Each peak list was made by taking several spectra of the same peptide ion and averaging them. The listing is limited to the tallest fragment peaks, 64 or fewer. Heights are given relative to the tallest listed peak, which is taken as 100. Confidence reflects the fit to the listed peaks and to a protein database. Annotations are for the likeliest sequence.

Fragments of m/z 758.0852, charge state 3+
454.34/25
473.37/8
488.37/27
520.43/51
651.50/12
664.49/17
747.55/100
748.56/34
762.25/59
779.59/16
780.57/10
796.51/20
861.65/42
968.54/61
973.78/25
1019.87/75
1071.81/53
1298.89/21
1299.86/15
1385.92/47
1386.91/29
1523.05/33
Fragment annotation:
520.43  y4
651.50  b6
747.55  y6
748.56  y6 iso1
762.25  y13²⁺
973.78  y8
1019.87  y18²⁺
1298.89  y11
1299.86  y11 iso1
1385.92  y12
1386.91  y12 iso1
1523.05  y13
Proposed peptide: AYGDLMVHSIDPLLVQLFLK
Estimated confidence: 90%
Alternative assignments: -
Modified residues: none
Bonds covered: 8 of 19

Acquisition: The origin of the sample is Zea mays. The fragmentation method was HCD. MS2 resolution: low (0.5 m/z tolerance).